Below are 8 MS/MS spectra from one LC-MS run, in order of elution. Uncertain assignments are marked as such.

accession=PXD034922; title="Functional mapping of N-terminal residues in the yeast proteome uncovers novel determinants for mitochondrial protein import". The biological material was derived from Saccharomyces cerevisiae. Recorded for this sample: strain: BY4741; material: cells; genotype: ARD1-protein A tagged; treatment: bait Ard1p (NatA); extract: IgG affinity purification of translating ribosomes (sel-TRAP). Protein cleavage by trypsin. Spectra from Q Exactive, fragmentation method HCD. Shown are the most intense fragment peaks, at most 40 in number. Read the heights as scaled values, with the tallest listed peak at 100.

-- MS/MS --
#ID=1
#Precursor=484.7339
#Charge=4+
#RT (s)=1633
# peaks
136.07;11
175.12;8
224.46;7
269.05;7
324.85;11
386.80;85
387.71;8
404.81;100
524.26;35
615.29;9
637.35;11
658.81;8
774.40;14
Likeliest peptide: INGSFTSSSSGHHIAMFR
Chance of being right: 90%
Bond coverage: 6 of 17 | Observed mass: 1934.906 Da | Residues whose order the peaks leave open: I1-T6, S8-H12, A15-F17
Peaks accounted for: 175.12 -> y1, 387.71 -> y6^2+, 524.26 -> y4, 615.29 -> y11^2+, 637.35 -> y5, 658.81 -> y12^2+, 774.40 -> y6

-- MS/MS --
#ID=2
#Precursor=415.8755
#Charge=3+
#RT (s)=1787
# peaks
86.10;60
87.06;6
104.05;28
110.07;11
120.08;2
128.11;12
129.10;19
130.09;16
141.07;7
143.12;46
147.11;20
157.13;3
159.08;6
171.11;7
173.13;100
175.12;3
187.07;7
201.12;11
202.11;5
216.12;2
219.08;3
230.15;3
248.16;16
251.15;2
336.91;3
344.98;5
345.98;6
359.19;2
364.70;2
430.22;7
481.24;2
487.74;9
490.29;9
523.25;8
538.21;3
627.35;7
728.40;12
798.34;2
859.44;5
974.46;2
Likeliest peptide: SIADMTHLETK
Chance of being right: 99%
Bond coverage: 8 of 10 | Observed mass: 1244.605 Da | Residues whose order the peaks leave open: S1-I2, L8-E9
Peaks accounted for: 86.10 -> imm. L/I, 104.05 -> imm. M, 110.07 -> imm. H, 129.10 -> y1-18, 130.09 -> y1-17, 147.11 -> y1, 159.08 -> AD-28 internal, 173.13 -> a2, 187.07 -> AD internal, 201.12 -> b2, 230.15 -> y2-18, 248.16 -> y2, 251.15 -> HL internal, 359.19 -> y3-18, 364.70 -> y6^2+, 430.22 -> y7^2+, 481.24 -> THLE internal, 487.74 -> y8^2+, 490.29 -> y4, 523.25 -> y9^2+, 627.35 -> y5, 728.40 -> y6, 859.44 -> y7, 974.46 -> y8

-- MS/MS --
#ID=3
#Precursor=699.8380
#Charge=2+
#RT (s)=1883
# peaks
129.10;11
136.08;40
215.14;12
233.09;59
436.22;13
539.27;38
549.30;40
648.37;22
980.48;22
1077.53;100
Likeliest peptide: YSAPSNMVISSSR
Chance of being right: 90%
Bond coverage: 5 of 12 | Observed mass: 1397.661 Da | Residues whose order the peaks leave open: Y1-A3, S5-M7, S10-R13
Peaks accounted for: 136.08 -> imm. Y, 233.09 -> b2-18, 436.22 -> y4, 539.27 -> y10^2+, 549.30 -> y5, 648.37 -> y6, 980.48 -> y9, 1077.53 -> y10

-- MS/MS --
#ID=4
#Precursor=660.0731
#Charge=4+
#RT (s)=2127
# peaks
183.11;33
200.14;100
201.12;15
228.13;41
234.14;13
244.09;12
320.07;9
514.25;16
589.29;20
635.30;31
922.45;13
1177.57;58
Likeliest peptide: NLETNELSHAITHPSASSITGNESK
Chance of being right: 60%
Observed mass: 2636.263 Da
Peaks accounted for: 183.11 -> LS-18 internal, 200.14 -> a2, 201.12 -> LS internal, 228.13 -> b2, 234.14 -> y2, 244.09 -> NE internal, 589.29 -> y12^2+, 635.30 -> y6, 922.45 -> y9, 1177.57 -> y12

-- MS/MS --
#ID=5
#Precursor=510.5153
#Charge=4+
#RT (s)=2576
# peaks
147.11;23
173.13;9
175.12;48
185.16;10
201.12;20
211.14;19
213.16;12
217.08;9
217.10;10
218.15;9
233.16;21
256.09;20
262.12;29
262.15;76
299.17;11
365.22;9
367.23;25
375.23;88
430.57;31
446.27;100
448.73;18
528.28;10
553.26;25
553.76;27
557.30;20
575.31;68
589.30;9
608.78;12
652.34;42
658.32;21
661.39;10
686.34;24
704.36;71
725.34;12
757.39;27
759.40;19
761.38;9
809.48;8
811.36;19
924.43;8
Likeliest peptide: QGLISEDHKDVIEEALSR
Chance of being right: 90%
Bond coverage: 7 of 17 | Observed mass: 2038.032 Da | Residues whose order the peaks leave open: Q1-L3, I4-I12
Peaks accounted for: 173.13 -> IS-28 internal, 175.12 -> y1, 185.16 -> VI-28 internal, 201.12 -> IS internal, 213.16 -> VI internal, 217.08 -> SE internal, 262.15 -> y2, 299.17 -> b3, 375.23 -> y3, 446.27 -> y4, 553.26 -> b10-18^2+, 553.76 -> b10-17^2+, 557.30 -> y5-18, 575.31 -> y5, 686.34 -> y6-18, 704.36 -> y6, 725.34 -> b7-18

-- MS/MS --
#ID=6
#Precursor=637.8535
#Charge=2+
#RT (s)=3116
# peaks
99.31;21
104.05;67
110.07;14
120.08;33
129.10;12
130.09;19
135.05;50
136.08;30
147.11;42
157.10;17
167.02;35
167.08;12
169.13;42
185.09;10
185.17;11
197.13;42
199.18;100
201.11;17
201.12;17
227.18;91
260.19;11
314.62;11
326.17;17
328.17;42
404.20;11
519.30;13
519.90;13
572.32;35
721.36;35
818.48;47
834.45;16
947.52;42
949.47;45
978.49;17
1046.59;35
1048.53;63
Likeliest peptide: ILVDIMQSDIK
Chance of being right: 99%
Bond coverage: 6 of 10 | Observed mass: 1273.692 Da | Residues whose order the peaks leave open: M6-D9
Peaks accounted for: 104.05 -> imm. M, 129.10 -> y1-18, 130.09 -> y1-17, 147.11 -> y1, 199.18 -> a2, 227.18 -> b2, 260.19 -> y2, 721.36 -> y6, 834.45 -> y7, 949.47 -> y8, 1048.53 -> y9

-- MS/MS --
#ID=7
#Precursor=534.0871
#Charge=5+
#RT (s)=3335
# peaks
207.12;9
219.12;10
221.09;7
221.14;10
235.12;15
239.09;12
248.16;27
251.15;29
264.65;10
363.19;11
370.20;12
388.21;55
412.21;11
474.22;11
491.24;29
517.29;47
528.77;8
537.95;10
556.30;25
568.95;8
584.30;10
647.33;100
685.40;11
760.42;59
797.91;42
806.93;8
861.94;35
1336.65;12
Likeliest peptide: IHHPAPTSIFNHLEQLALGVQDTK
Chance of being right: 90%
Bond coverage: 10 of 23 | Observed mass: 2665.399 Da | Residues whose order the peaks leave open: I1-H2, P4-A5, P6-E14, L16-A17, G19-V20, T23-K24
Peaks accounted for: 235.12 -> HP internal, 248.16 -> y2, 251.15 -> b2, 363.19 -> y3, 370.20 -> b3-18, 388.21 -> b3, 412.21 -> b8-18^2+, 474.22 -> y4-17, 491.24 -> y4, 556.30 -> b5, 647.33 -> y6, 760.42 -> y7, 797.91 -> b14^2+, 861.94 -> b15^2+

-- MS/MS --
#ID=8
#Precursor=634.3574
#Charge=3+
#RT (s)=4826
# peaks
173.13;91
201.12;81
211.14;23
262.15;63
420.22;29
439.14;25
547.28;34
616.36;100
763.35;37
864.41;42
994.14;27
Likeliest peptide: SLISILSPLITSEGLDSR
Chance of being right: 90%
Bond coverage: 5 of 17 | Observed mass: 1900.050 Da | Residues whose order the peaks leave open: S1-L2, I3-I10, S12-E13, G14-D16, S17-R18
Peaks accounted for: 173.13 -> a2, 201.12 -> b2, 211.14 -> PL internal, 262.15 -> y2, 547.28 -> y5, 763.35 -> y7, 864.41 -> y8